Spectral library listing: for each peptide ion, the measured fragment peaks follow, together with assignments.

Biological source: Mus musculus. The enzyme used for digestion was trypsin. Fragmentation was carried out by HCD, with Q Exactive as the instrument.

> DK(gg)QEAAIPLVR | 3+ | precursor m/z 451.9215
101.071, 3 [imm(Q)]
102.055, 3 [imm(E)]
110.072, 7
120.081, 4
129.102, 4
136.076, 2
141.102, 1
157.134, 6 [int(AI-CO)]
175.119, 12 [y_1]
183.149, 6 [int(IP-CO)]
185.129, 4 [int(AI)]
187.144, 3
199.180, 2
211.144, 6 [int(IP)]
242.665, 33 [y_4++]
257.161, 4 [y_2-NH3]
271.140, 1
272.172, 2
274.187, 5 [y_2]
310.213, 1 [int(PLV)]
321.148, 2
329.144, 1 [int(QEA)]
329.661, 1
338.007, 2
343.658, 2 [b_5++]
358.172, 2 [b_2]
387.271, 10 [y_3]
393.552, 3
429.210, 2
466.312, 1 [y_4-H2O]
467.296, 7 [y_4-NH3]
484.324, 100 [y_4]
486.230, 3 [b_3]
514.226, 1
557.266, 2
597.405, 5 [y_5]
609.334, 3
615.272, 3 [b_4]
621.299, 2
629.289, 1
652.306, 1
668.446, 5 [y_6]
669.293, 2
670.311, 3
686.309, 7 [b_5]
739.336, 7 [b_6-H2O]
739.459, 1
741.325, 2
757.347, 23 [b_6]
Match probability: 99%

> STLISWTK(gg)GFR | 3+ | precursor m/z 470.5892
98.060, 23
110.071, 5
115.050, 9
116.071, 87
120.081, 11 [imm(F)]
129.102, 5
130.065, 34
132.081, 9
141.102, 5
143.081, 54
159.091, 36 [imm(W)]
161.092, 70 [a_2]
171.076, 18 [b_2-H2O]
173.128, 11 [int(IS-CO)]
175.119, 22 [y_1]
187.087, 9
187.144, 24 [int(TL-CO)]
189.087, 56 [b_2]
197.129, 5 [int(TL-H2O)]
199.180, 89 [int(LI-CO)]
201.123, 11 [int(IS)]
215.138, 12 [int(TL)]
227.175, 26 [int(LI)]
246.123, 28 [int(SW-CO)]
256.165, 6
258.109, 4
274.118, 23 [int(SW)]
282.666, 10
284.160, 40 [b_3-H2O]
302.171, 12 [b_3]
311.177, 7 [y_4++]
314.207, 7 [int(LIS)]
322.187, 10 [y_2]
333.191, 5
352.694, 8 [y_5-H2O++]
361.700, 13 [y_5++]
369.190, 4
375.166, 4 [int(SWT)]
379.208, 68 [y_3]
397.245, 3 [b_4-H2O]
426.227, 3
432.229, 4
441.234, 10
445.733, 4 [y_6-H2O++]
446.229, 6 [y_6-NH3++]
454.739, 13 [y_6++]
466.266, 3
489.250, 11 [y_7-H2O++]
497.777, 6
498.257, 14 [y_7++]
545.794, 4 [y_8-H2O++]
554.799, 9 [y_8++]
564.323, 4
608.353, 3
621.346, 41 [y_4]
665.374, 6
722.394, 73 [y_5]
848.438, 4
881.459, 5
908.472, 32 [y_6]
938.482, 6
977.495, 9 [y_7-H2O]
995.504, 100 [y_7]
1108.586, 7 [y_8]
Match probability: 99%

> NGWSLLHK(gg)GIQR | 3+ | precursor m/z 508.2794
110.071, 22 [imm(H)]
115.050, 3
120.081, 18
127.050, 11
129.102, 11
130.065, 18
132.081, 9
136.076, 8
144.077, 13 [a_2]
147.112, 3
155.045, 3 [b_2-NH3]
159.091, 65 [imm(W)]
166.086, 3
170.060, 3
172.071, 12 [b_2]
173.128, 8 [int(SL-CO)]
175.119, 19 [y_1]
185.165, 3
187.144, 3
199.181, 8
201.123, 14 [int(SL)]
216.113, 3 [int(GW-CO)]
244.108, 3 [int(GW)]
251.150, 6 [int(LH)]
254.092, 10
295.119, 4
296.100, 3
303.177, 9 [y_2]
313.129, 19
324.096, 7
341.124, 6 [b_3-NH3]
358.151, 10 [b_3]
358.215, 3 [y_5++]
369.188, 3
401.219, 3
426.742, 39 [y_6++]
445.582, 7
451.266, 3 [int(SLLH)]
473.282, 31 [y_4]
483.285, 27 [y_7++]
496.929, 8
526.323, 3
539.827, 22 [y_8++]
554.829, 4
565.821, 3
574.834, 3 [y_9-NH3++]
575.338, 3 [y_9-NH3++ 13C]
583.253, 3
583.343, 100 [y_9++]
623.333, 2
667.368, 7
667.870, 10 [y_10-NH3++]
676.381, 26 [y_10++]
693.407, 3
704.891, 20 [y_11++]
709.889, 14
715.421, 33 [y_5]
732.011, 3
852.342, 2
852.477, 31 [y_6]
965.565, 12 [y_7]
966.554, 3
1078.630, 3
1424.321, 3
Match probability: 99%